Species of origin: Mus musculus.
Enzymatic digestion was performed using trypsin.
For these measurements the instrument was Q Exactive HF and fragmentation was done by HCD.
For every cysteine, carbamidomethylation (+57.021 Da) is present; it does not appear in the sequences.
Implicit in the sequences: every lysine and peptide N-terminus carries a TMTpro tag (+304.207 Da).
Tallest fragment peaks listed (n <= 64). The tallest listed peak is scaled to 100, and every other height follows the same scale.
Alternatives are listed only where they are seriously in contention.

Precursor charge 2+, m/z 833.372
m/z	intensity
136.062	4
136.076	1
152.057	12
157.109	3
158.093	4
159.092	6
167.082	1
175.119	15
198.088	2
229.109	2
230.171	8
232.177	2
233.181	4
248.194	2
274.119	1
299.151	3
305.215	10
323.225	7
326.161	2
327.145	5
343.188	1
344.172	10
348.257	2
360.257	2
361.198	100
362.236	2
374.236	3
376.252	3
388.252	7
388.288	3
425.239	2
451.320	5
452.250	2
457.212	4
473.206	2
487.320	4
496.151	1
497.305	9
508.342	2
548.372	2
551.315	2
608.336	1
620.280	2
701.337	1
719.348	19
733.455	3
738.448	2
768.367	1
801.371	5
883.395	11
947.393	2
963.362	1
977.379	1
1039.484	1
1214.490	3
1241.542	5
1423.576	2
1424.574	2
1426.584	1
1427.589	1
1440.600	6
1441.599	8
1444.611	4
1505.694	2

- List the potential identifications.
  M[+15.9949]YGCDVGSDWR (99%)

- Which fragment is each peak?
  m/z 175.119: y1
m/z 361.198: y2
m/z 620.280: y5
m/z 719.348: y6
m/z 1214.490: y10
m/z 452.250: b1
m/z 947.393: b5
m/z 157.109: y1-H2O
m/z 158.093: y1-NH3
m/z 343.188: y2-H2O
m/z 344.172: y2-NH3
m/z 701.337: y6-H2O
m/z 977.379: y8-NH3
m/z 551.315: b2-CH4SO
m/z 608.336: b3-CH4SO
m/z 768.367: b4-CH4SO
m/z 883.395: b5-CH4SO
m/z 1039.484: b7-CH4SO
m/z 1241.542: b9-CH4SO
m/z 801.371: p-CH4SO 2+
m/z 496.151: internal-YGCD
m/z 136.076: imm(Y)
m/z 159.092: imm(W)
m/z 305.215: intact tag

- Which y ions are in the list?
  y1, y2, y5, y6 and y10.

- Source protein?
  MHC class I antigen (H2-K1, Q31172), residues 119 to 129; the same sequence is also encoded elsewhere (other genes: 1).

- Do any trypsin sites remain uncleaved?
  Zero.